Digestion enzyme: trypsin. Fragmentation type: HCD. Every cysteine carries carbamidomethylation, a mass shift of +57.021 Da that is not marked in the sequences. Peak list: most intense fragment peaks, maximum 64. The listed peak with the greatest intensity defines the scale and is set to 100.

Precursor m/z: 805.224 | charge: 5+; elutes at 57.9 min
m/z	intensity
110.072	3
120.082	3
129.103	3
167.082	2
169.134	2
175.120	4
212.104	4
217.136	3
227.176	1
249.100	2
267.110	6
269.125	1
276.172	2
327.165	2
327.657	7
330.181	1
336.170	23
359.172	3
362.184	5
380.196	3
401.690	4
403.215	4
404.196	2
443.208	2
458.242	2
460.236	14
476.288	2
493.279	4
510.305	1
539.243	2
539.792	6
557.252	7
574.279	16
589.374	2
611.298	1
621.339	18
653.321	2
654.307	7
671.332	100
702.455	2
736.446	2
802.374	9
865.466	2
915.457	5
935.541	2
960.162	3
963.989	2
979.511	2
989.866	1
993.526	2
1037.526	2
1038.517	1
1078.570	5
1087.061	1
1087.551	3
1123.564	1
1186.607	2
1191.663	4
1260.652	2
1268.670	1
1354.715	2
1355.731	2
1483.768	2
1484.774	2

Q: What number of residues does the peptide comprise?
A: It has 34 residues.

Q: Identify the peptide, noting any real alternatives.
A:
1. HELLQPFNVLYEKEGEFVAQFKFTVLLMPNGPMR (99%)

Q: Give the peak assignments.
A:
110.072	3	immonium H
120.082	3	immonium F
129.103	3	n/a
167.082	2	n/a
169.134	2	n/a
175.120	4	y1
212.104	4	internal-PN
217.136	3	n/a
227.176	1	internal-LL
249.100	2	b2-H2O
267.110	6	b2
269.125	1	internal-PNG
276.172	2	internal-FK
327.165	2	n/a
327.657	7	y6-NH3 2+
330.181	1	n/a
336.170	23	y6 2+
359.172	3	internal-PFN
362.184	5	b3-H2O
380.196	3	b3
401.690	4	y7 2+
403.215	4	y3
404.196	2	n/a
443.208	2	y4-NH3
458.242	2	internal-PFNV
460.236	14	y4
476.288	2	internal-KFTV
493.279	4	b4
510.305	1	n/a
539.243	2	n/a
539.792	6	b9 2+
557.252	7	y5-NH3
574.279	16	y5
589.374	2	n/a
611.298	1	n/a
621.339	18	b5
653.321	2	n/a
654.307	7	y6-NH3
671.332	100	y6
702.455	2	n/a
736.446	2	n/a
802.374	9	y7
865.466	2	b7
915.457	5	y8
935.541	2	n/a
960.162	3	n/a
963.989	2	b16 2+
979.511	2	b8
989.866	1	n/a
993.526	2	n/a
1037.526	2	b17 2+
1038.517	1	n/a
1078.570	5	b9
1087.061	1	b18 2+
1087.551	3	n/a
1123.564	1	n/a
1186.607	2	b20 2+
1191.663	4	b10
1260.652	2	n/a
1268.670	1	n/a
1354.715	2	b11
1355.731	2	n/a
1483.768	2	b12
1484.774	2	b12 isotope